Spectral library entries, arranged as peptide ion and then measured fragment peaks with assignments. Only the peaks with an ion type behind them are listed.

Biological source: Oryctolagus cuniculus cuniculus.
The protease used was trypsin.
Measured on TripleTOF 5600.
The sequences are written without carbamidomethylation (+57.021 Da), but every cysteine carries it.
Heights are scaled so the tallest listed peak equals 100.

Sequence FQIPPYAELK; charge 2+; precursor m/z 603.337
120.081,84.4% [imm F]
129.102,7.4% [y1-H2O]
130.086,4.2% [y1-NH3]
136.076,10.6% [imm Y]
147.112,4.0% [y1]
248.139,4.3% [a2]
259.108,17.7% [b2-NH3]
260.197,4.8% [y2]
276.133,47.4% [b2]
332.159,8.8% [int(PYA)]
358.175,10.5% [int(PPY)]
389.223,6.3% [b3]
409.228,5.1% [y7(2+)]
429.214,14.4% [int(PPYA)]
460.275,8.7% [y4]
558.257,25.1% [int(PPYAE)]
574.286,4.2% [int(PYAEL)]
623.337,6.2% [y5]
671.339,12.1% [int(PPYAEL)]
720.399,21.0% [y6]
799.438,6.7% [y7-H2O]
817.438,100.0% [b7]
930.530,9.9% [y8]
1058.602,7.0% [y9]
Confidence in the match: fairly high, 90%

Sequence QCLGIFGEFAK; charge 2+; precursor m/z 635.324
120.081,100.0% [imm F]
129.104,40.2% [y1-H2O]
130.086,21.2% [y1-NH3]
147.114,23.9% [y1]
201.126,23.4% [y2-NH3]
218.152,18.9% [y2]
271.090,25.5% [b2-H2O]
272.074,25.0% [b2-NH3]
316.131,9.6% [int(FGE-H2O)]
334.142,43.2% [int(FGE)]
365.221,23.9% [y3]
384.171,11.1% [b3-H2O]
385.152,18.4% [b3-NH3]
441.196,26.6% [b4-H2O]
551.286,25.4% [y5]
554.270,25.6% [b5-H2O]
698.355,52.1% [y6]
868.459,28.3% [y8]
981.540,14.3% [y9]
Confidence in the match: fairly high, 90%

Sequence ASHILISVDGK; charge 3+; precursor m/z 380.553
110.071,18.0% [imm H]
129.103,21.0% [y1-H2O]
130.087,20.6% [y1-NH3]
186.122,18.0% [y2-H2O]
204.137,58.3% [y2]
225.098,24.0% [int(SH)]
251.150,12.0% [int(HI)]
278.124,33.4% [b3-H2O]
296.135,100.0% [b3]
319.163,51.3% [y3]
409.219,59.9% [b4]
418.229,18.0% [y4]
487.260,9.0% [y5-H2O]
505.258,42.7% [y5]
522.309,41.9% [b5]
618.336,21.0% [y6]
722.416,6.0% [b7]
Confidence in the match: high, 99%

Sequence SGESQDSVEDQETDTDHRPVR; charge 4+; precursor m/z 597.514
102.055,33.8% [imm E]
110.071,24.6% [imm H]
145.061,16.5% [b2]
175.120,43.9% [y1]
187.070,13.3% [int(GE)]
216.098,27.0% [int(SQ)]
256.093,14.6% [b3-H2O]
274.103,31.1% [b3]
294.166,18.8% [y7(3+)]
313.117,20.4% [int(SQD-H2O)]
324.193,20.6% [y5-NH3(2+)]
331.127,31.8% [int(SQD)]
354.214,21.7% [y3-NH3]
361.136,21.9% [b4]
371.240,100.0% [y3]
373.137,18.7% [int(EDQ)]
431.739,13.6% [y7-H2O(2+)]
440.737,40.1% [y7(2+)]
498.257,14.6% [y8(2+)]
510.313,25.9% [y4-NH3]
586.207,21.3% [b6-H2O]
604.214,16.2% [b6]
613.303,35.2% [y10(2+)]
647.373,47.0% [y5-NH3]
664.400,61.2% [y5]
668.316,13.6% [y11-H2O(2+)]
673.241,21.0% [b7-H2O]
677.320,27.2% [y11(2+)]
726.321,12.7% [y12-NH3(2+)]
734.846,22.9% [y12(2+)]
772.303,16.0% [b8-H2O]
1078.539,18.1% [y9-H2O]
1079.509,14.9% [y9-NH3]
1096.554,46.2% [y9]
1336.611,27.2% [y11-NH3]
1579.700,16.0% [y13-H2O]
1597.711,20.0% [y13]
Confidence in the match: high, 99%

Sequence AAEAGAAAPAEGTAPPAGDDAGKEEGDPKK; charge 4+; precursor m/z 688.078
102.054,12.7% [imm E]
115.087,22.1% [a2]
129.102,37.6% [y1-H2O]
143.084,16.8% [b2]
147.113,12.6% [y1]
226.117,19.8% [int(PAG)]
271.142,28.2% [int(AGAA)]
275.206,16.6% [y2]
298.142,41.7% [int(PAE)]
329.145,11.5% [int(AEAG)]
343.168,14.4% [b4]
355.164,32.3% [int(PAEG)]
359.118,16.2% [int(AGDD)]
369.177,16.3% [int(APAE)]
372.260,100.0% [y3]
382.173,24.4% [b5-H2O]
400.182,15.4% [b5]
453.207,15.6% [b6-H2O]
471.218,24.1% [b6]
524.244,11.5% [b7-H2O]
542.258,29.4% [b7]
553.222,21.3% [int(PPAGDD)]
613.301,23.9% [b8]
757.367,12.8% [y15(2+)]
781.387,12.9% [b10]
805.880,59.2% [y16(2+)]
987.527,9.7% [y9]
1058.547,14.3% [y10]
1173.569,11.5% [y11]
Confidence in the match: high, 99%